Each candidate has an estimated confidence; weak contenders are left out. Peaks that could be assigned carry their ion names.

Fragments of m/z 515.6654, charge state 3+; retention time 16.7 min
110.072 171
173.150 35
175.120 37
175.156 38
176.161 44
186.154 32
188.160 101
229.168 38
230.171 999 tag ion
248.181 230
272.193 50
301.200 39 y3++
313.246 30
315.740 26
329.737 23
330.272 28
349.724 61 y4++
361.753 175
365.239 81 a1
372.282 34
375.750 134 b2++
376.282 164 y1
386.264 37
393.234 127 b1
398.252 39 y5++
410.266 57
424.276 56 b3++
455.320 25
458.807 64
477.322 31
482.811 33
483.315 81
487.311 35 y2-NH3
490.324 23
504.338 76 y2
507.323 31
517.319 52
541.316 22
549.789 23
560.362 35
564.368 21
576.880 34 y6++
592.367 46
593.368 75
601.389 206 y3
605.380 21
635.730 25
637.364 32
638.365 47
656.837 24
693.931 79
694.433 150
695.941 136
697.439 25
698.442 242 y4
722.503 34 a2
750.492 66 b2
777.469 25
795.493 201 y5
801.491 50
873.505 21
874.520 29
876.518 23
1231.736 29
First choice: [TMT6plex]-YK[TMT6plex]PPPQK[TMT6plex]
Reliability: high
Monoisotopic mass: 1543.9695 Da
Error: +3.2 ppm
Explained intensity: 51%
Source protein: Rho GDP-dissociation inhibitor 2 (ARHGDIB, P52566)
Measured neutral mass: 1543.974 Da
Stretches of unproven order: none

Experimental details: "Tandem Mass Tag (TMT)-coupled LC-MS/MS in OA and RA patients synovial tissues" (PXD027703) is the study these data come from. Sample organism: Homo sapiens. Proteins were subjected to digestion with trypsin. Mass spectrometer Q Exactive, fragmentation HCD.